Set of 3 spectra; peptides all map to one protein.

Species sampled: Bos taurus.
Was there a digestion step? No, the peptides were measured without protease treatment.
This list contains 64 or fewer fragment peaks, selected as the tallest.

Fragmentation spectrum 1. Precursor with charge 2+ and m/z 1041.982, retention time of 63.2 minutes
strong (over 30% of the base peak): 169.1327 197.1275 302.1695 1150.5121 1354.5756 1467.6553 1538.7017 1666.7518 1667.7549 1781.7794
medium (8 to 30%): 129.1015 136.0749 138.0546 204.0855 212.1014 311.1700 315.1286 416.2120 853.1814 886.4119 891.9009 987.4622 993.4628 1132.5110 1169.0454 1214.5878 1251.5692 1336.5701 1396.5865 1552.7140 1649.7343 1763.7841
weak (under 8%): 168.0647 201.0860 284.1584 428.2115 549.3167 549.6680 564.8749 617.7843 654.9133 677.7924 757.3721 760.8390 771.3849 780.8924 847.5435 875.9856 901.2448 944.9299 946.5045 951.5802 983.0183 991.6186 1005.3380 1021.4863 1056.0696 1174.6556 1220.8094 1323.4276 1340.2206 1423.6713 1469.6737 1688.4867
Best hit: DPKSLSEETYTCIAENPVS, almost certain, 99%
Assigned peaks: 136.0749 immonium Y; 169.1327 PV-28 internal; 197.1275 PV internal; 201.0860 AE internal; 212.1014 NP internal; 284.1584 y3-18; 302.1695 y3; 311.1700 NPV internal; 315.1286 AEN internal; 416.2120 y4; 428.2115 b4; 677.7924 b12^2+; 757.3721 b7; 886.4119 b8; 987.4622 b9; 1132.5110 b10-18; 1150.5121 b10; 1251.5692 b11; 1336.5701 b12-18; 1354.5756 b12; 1467.6553 b13; 1538.7017 b14; 1649.7343 b15-18; 1667.7549 b15; 1763.7841 b16-18; 1781.7794 b16

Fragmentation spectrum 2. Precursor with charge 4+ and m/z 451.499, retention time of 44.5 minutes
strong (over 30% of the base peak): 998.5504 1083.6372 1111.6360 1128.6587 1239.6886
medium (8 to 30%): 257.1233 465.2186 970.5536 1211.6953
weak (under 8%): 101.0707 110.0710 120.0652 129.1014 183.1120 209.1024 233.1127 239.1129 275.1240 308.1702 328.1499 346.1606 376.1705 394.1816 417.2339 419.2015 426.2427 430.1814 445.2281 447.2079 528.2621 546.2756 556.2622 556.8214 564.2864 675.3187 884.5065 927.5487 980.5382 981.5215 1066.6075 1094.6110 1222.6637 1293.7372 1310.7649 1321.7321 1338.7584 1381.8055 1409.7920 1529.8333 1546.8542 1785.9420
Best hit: (pyro)-QIFRRLSNLQVAHHT, almost certain, 99%
Assigned peaks: 101.0707 immonium Q; 110.0710 immonium H; 120.0652 y1; 209.1024 AH internal; 233.1127 y4^2+; 239.1129 y2-18; 257.1233 y2; 275.1240 HH internal; 308.1702 VAH internal; 346.1606 AHH internal; 376.1705 y3-18; 394.1816 y3; 445.2281 VAHH internal; 447.2079 y4-18; 465.2186 y4; 546.2756 y5-18; 564.2864 y5; 675.3187 y6-17; 884.5065 b7; 970.5536 a8; 980.5382 b8-18; 981.5215 b8-17; 998.5504 b8; 1083.6372 a9; 1094.6110 b9-17; 1111.6360 b9; 1211.6953 a10; 1222.6637 b10-17; 1239.6886 b10; 1310.7649 a11; 1321.7321 b11-17; 1338.7584 b11; 1381.8055 a12; 1409.7920 b12; 1529.8333 b13-17; 1546.8542 b13

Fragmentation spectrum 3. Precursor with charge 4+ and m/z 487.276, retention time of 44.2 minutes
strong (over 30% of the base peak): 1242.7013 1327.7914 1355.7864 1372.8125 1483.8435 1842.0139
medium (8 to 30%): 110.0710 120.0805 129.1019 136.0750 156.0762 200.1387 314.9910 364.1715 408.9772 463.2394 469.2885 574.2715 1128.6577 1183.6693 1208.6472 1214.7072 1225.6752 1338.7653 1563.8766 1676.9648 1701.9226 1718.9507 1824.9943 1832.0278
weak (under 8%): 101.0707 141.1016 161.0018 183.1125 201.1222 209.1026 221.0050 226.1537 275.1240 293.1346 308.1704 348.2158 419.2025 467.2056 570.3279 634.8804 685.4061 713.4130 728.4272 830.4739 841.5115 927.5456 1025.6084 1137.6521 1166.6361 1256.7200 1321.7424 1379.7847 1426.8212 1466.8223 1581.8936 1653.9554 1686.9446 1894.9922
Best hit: NLQIFRRLSNLQVAHH, almost certain, 99%
Assigned peaks: 101.0707 immonium Q; 110.0710 immonium H; 120.0805 immonium F; 156.0762 y1; 183.1125 LS-18 internal; 200.1387 a2; 201.1222 LS internal; 209.1026 AH internal; 275.1240 y2-18; 293.1346 y2; 308.1704 VAH internal; 364.1715 y3; 463.2394 y4; 574.2715 y5-17; 1128.6577 b9; 1214.7072 a10; 1225.6752 b10-17; 1242.7013 b10; 1327.7914 a11; 1338.7653 b11-17; 1355.7864 b11; 1466.8223 b12-17; 1483.8435 b12; 1653.9554 b14; 1701.9226 y14-17; 1718.9507 y14; 1832.0278 y15

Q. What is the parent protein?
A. SLAM family member 6 (SLAMF6, F1MLN1).

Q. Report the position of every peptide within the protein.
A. NLQIFRRLSNLQVAHH (140-155), QIFRRLSNLQVAHHT (142-156), DPKSLSEETYTCIAENPVS (201-219).

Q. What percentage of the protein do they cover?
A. 36 of 334 residues (11%).